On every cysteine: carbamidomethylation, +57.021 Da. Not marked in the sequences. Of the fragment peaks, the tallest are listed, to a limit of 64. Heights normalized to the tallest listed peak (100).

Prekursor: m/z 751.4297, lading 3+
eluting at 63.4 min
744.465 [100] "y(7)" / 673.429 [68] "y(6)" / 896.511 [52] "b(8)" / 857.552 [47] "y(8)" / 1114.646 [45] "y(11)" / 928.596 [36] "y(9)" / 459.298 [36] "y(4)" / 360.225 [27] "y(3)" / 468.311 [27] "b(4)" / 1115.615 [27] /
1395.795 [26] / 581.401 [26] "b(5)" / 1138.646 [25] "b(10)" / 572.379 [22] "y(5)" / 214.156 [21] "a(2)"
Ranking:
1) QLLIIAEDLEGEALATLVVNK (confidence 0.99)
Modified residues: none
Theoretical neutral mass: 2251.2675 Da
Precursor mass error: -0.1 ppm
Cleavages seen: 11 of 20
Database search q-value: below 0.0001
Protein's organism: Ferrimicrobium acidiphilum
Order taken from the database: Q1-I4, A6-D8, L9-E10, G11-E12, V19-K21

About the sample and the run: organism=Ferrimicrobium acidiphilum DSM 19497. Conditions of this sample: strain: DSM 19497; material: cells. Digest: trypsin. The measurements used Orbitrap Fusion as the mass spectrometer and HCD for fragmentation.